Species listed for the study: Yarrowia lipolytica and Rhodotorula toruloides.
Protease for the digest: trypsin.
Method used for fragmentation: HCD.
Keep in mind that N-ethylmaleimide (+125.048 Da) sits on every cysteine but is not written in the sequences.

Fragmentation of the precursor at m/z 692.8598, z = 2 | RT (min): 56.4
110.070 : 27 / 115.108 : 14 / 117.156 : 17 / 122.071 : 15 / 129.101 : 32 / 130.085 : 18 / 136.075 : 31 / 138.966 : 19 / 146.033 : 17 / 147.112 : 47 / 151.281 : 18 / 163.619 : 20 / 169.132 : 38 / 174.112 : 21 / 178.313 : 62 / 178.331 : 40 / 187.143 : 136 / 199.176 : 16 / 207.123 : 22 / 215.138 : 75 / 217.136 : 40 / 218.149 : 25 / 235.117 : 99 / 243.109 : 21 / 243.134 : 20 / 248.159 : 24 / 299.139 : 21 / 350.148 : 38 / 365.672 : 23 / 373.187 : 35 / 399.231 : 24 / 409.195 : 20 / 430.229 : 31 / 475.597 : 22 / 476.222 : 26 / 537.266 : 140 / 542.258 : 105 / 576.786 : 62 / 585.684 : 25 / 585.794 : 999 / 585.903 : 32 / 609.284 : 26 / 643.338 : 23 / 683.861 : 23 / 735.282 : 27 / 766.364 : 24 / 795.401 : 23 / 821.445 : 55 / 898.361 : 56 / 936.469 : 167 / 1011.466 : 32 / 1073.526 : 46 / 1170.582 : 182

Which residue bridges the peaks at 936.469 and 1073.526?
The difference is 137.057, which corresponds to histidine (H), residue mass 137.059.

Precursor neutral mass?
1383.705 Da, which is the difference m/z − 1.00728 multiplied by 2.

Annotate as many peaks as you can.
110.07 immonium H, 129.10 y1-18, 130.09 y1-17, 147.11 y1, 187.14 a2, 207.12 internal PH-28, 215.14 b2, 235.12 internal PH, 243.13 internal LE, 248.16 y2, 350.15 internal PHD, 537.27 y9^2, 576.79 y10-18^2, 585.79 y10^2, 609.28 y5, 683.86 parent-18^2, 821.45 y7, 936.47 y8, 1073.53 y9, 1170.58 y10

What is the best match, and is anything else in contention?
TLPHDVLEMTTK (0.99)

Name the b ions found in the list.
b2.

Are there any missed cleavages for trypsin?
None present.